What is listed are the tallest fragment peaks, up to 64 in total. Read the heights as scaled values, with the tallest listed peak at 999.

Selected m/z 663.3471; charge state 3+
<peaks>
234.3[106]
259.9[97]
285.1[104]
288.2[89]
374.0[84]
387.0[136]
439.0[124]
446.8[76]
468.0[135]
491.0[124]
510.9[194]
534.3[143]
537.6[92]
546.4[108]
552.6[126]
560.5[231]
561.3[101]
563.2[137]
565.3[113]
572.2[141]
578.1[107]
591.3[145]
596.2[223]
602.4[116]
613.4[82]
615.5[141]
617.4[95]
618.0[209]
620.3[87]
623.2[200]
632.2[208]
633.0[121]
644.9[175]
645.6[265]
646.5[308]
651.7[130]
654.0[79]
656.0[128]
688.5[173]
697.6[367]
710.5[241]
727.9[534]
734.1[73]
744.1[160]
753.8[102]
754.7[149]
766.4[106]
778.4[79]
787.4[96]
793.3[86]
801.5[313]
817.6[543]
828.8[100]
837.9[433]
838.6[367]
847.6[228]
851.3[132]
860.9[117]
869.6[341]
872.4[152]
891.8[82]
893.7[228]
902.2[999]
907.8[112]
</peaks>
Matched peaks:
y_2 288.2
y_4 534.3
b_10²⁺ 560.5
b_5 613.4
b_11²⁺ 618.0
y_11²⁺ 632.2
y_12²⁺ 688.5
b_13²⁺ 727.9
y_6 754.7
b_14²⁺ 801.5
y_14²⁺ 837.9
y_7 869.6
y_15²⁺ 902.2
b_16²⁺ 907.8
Rank 1: GQQWLINHAADYGFVLR
Confidence: very high
PTMs: none | Calculated mass: 1987.0064 Da | Matched intensity: 35% | Species: Lactiplantibacillus plantarum

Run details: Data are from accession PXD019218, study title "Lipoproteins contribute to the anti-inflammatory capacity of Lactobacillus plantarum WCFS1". The sample is from Lactiplantibacillus plantarum WCFS1. Sample conditions: strain: WCFS1; material: culture supernatant proteins; medium: chemically defined medium; extract: TCA precipitation, SDS-PAGE gel slices; genotype: lgt deletion mutant; fraction: gel slice 5. Proteolysis was carried out with trypsin. The instrument was LTQ Orbitrap, and the fragmentation method was CID. The fragment scans are low resolution (about ±0.5 m/z).